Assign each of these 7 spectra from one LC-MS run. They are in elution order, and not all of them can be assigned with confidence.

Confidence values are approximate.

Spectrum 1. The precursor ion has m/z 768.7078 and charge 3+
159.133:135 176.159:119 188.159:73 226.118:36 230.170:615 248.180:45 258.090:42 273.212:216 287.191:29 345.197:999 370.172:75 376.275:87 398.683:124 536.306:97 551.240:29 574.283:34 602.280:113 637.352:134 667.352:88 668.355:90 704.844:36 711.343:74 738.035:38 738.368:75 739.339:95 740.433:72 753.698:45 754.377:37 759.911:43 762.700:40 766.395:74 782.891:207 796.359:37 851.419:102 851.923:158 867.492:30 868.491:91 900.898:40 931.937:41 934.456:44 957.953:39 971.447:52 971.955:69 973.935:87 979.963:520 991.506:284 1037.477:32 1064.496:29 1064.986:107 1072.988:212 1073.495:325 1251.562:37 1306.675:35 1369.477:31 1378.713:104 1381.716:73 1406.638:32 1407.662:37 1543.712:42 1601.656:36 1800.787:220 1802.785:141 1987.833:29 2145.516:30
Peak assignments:
376.28,y1
536.31,y2
637.35,y3
766.40,y4
991.51,y6
704.84,y9^2
754.38,y10^2
782.89,y11^2
851.42,y12^2
979.96,y14^2
345.20,b1
602.28,b3
739.34,b4
370.17,b4^2
796.36,b5
398.68,b5^2
971.45,y14-NH3^2
574.28,a3
711.34,a4
762.70,prec-NH3^3
226.12,int(PQ)
258.09,int(PC[+57.0215])
551.24,int(PC[+57.0215]HGV)
230.17,whole tag
851.92,y12^2 M+1
971.96,y14-NH3^2 M+1
Leading candidate: [+229.1629]-DPC[+57.0215]HGVTC[+57.0215]RPQETC[+57.0215]K[+229.1629] via the M+1 peak
Estimated probability: 99%
Close rivals: none close

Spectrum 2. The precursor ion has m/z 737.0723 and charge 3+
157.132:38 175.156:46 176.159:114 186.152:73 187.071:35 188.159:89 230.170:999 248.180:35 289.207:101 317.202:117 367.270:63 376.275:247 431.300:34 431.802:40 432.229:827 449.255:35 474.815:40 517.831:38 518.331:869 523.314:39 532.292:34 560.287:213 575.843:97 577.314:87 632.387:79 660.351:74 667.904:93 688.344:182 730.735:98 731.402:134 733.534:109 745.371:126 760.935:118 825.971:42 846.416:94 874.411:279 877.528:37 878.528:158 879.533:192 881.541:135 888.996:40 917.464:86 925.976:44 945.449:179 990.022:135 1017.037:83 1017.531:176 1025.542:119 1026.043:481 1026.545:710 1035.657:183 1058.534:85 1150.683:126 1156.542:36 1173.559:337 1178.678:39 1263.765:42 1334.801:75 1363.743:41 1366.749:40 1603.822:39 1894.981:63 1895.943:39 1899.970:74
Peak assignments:
376.28,y1
733.53,y2
367.27,y2^2
431.30,y3^2
474.82,y4^2
1035.66,y5
518.33,y5^2
1150.68,y6
575.84,y6^2
1263.77,y7
632.39,y7^2
1334.80,y8
667.90,y8^2
760.94,y10^2
889.00,y12^2
317.20,b1
432.23,b2
560.29,b3
688.34,b4
745.37,b5
874.41,b6
945.45,b7
1058.53,b8
1173.56,b9
1156.54,b9-NH3
289.21,a1
532.29,a3
660.35,a4
846.42,a6
730.74,prec-H2O^3
187.07,int(GE)
230.17,whole tag
431.80,y3^2 M+1
Leading candidate: [+229.1629]-SDQQGEALDSSQK[+229.1629]K[+229.1629] via the M+1 peak
Estimated probability: 99%
Close rivals: none close

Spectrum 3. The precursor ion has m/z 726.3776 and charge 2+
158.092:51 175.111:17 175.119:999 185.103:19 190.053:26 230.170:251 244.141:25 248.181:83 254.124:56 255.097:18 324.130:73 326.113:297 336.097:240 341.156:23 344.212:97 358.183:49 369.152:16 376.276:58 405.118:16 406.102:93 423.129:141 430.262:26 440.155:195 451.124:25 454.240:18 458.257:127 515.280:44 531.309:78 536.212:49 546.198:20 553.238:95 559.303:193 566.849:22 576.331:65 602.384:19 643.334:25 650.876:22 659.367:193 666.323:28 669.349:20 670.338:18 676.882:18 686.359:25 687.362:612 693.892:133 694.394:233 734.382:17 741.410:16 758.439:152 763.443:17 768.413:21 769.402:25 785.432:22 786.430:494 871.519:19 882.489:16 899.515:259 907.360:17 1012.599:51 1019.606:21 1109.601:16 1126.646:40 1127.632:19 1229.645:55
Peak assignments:
175.12,y1
326.11,y2
440.16,y3
553.24,y4
666.32,y5
344.21,b1
458.26,b2
559.30,b3
687.36,b4
786.43,b5
899.52,b6
1012.60,b7
1126.65,b8
158.09,y1-NH3
423.13,y3-NH3
536.21,y4-NH3
669.35,b4-H2O
670.34,b4-NH3
768.41,b5-H2O
769.40,b5-NH3
882.49,b6-NH3
430.26,a2
531.31,a3
659.37,a4
758.44,a5
871.52,a6
230.17,whole tag
Leading candidate: [+229.1629]-NNTQVLINC[+47.9847]R
Estimated probability: 90%
Close rivals: none close

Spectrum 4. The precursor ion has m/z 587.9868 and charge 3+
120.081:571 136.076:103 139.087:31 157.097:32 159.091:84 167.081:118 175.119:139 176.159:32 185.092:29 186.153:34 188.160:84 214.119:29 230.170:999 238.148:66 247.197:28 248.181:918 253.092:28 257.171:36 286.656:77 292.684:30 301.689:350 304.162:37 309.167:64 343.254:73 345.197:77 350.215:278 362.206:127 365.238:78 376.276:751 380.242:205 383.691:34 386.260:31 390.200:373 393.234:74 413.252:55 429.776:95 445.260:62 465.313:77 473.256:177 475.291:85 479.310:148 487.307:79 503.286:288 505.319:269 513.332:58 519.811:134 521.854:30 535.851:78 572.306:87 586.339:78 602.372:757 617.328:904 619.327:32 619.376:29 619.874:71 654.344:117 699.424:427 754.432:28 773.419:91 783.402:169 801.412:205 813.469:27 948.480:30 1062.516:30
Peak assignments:
376.28,y1
505.32,y2
602.37,y3
301.69,y3^2
699.42,y4
350.22,y4^2
813.47,y5
390.20,b1
503.29,b2
617.33,b3
801.41,b5
948.48,b6
1062.52,b7
487.31,y2-H2O
292.68,y3-H2O^2
783.40,b5-H2O
362.21,a1
475.29,a2
773.42,a5
157.10,int(PS-CO)
167.08,int(PS-H2O)
185.09,int(PS)
120.08,F immonium
230.17,whole tag
Leading candidate: [+229.1629]-C[+57.0215]LNPSFNPPEK[+229.1629] via the M+1 peak
Estimated probability: 99%
Close rivals: none close

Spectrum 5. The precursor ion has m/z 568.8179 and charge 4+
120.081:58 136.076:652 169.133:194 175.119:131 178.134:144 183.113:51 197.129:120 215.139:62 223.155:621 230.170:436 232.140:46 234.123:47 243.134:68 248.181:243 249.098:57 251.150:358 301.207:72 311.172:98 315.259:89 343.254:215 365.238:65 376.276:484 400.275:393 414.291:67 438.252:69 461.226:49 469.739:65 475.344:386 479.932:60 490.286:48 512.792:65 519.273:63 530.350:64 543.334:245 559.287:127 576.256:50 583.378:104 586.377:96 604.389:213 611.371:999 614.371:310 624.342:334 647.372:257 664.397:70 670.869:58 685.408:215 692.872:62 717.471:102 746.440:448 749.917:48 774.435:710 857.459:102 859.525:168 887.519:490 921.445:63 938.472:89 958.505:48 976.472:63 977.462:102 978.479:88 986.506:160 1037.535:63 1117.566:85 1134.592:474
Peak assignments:
175.12,y1
343.25,b1
400.28,b2
611.37,b4
774.44,b5
887.52,b6
512.79,b7^2
315.26,a1
583.38,a4
746.44,a5
859.53,a6
311.17,int(PVN)
136.08,Y immonium
230.17,whole tag
Leading candidate: [+229.1629]-LGPNYLHIPVNC[+57.0215]PYRAR via the M+3 peak
Estimated probability: 65%
Close rivals: none close

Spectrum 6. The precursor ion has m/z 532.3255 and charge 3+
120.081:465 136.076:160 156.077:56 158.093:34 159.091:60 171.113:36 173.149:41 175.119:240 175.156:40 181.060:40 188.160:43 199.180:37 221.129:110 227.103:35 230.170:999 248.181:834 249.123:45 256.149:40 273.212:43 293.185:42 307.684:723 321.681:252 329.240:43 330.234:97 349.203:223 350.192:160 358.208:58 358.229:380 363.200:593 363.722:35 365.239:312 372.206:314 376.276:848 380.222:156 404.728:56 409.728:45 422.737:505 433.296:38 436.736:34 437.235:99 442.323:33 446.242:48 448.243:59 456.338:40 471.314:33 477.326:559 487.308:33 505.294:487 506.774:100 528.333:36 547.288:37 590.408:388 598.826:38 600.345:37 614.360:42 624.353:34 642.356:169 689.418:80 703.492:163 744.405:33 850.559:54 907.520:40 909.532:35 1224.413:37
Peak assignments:
376.28,y1
477.33,y2
590.41,y3
703.49,y4
850.56,y5
358.23,b1
505.29,b2
642.36,b3
321.68,b3^2
372.21,b4^2
363.20,b4-H2O^2
436.74,b5-H2O^2
600.35,b8-H2O^2
330.23,a1
614.36,a3
221.13,int(TF-CO)
249.12,int(TF)
120.08,F immonium
230.17,whole tag
437.24,b5-H2O^2 M+1
Leading candidate: [+229.1629]-QFHTFLLTK[+229.1629] via the M+2 peak
Estimated probability: 99%
Close rivals: none close

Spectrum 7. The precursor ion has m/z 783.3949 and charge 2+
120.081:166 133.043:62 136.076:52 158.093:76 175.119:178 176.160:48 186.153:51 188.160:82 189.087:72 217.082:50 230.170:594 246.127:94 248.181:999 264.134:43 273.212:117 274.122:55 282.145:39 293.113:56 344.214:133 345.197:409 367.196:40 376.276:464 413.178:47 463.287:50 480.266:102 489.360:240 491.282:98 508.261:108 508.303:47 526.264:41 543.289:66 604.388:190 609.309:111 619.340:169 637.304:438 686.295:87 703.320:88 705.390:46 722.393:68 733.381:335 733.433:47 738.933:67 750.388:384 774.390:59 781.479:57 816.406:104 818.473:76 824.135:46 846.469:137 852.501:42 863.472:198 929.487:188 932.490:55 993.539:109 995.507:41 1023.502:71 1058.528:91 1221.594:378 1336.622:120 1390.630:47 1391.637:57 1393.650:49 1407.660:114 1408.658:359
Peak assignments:
175.12,y1
543.29,y5
703.32,y6
816.41,y7
929.49,y8
1058.53,y9
1221.59,y10
345.20,b1
508.26,b2
637.30,b3
750.39,b4
863.47,b5
1023.50,b6
158.09,y1-NH3
413.18,y4-NH3
526.26,y5-NH3
686.30,y6-NH3
480.27,a2
609.31,a3
722.39,a4
995.51,a6
774.39,prec-H2O^2
133.04,C(cam) immonium
136.08,Y immonium
230.17,whole tag
Leading candidate: [+229.1629]-DYELLC[+57.0215]LD[-18.0106]GTR
Estimated probability: 85%
Close rivals: none close

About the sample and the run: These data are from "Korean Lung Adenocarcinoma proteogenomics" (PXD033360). The material is from Homo sapiens. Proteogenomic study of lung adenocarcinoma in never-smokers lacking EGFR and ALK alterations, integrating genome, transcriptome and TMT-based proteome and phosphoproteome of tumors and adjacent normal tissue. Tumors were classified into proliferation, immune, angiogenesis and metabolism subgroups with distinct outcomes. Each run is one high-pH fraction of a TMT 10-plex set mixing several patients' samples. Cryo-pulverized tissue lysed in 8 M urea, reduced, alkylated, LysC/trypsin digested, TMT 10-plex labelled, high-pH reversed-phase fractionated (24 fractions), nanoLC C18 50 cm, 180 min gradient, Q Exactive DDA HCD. Conditions of this sample: material: lung tissue; clinical group: never-smoker lung adenocarcinoma without EGFR or ALK alteration; extract: tryptic peptides, high-pH reversed-phase fraction, global proteome; fraction: 4. The protease used was trypsin. How were the spectra acquired? On Q Exactive, using HCD.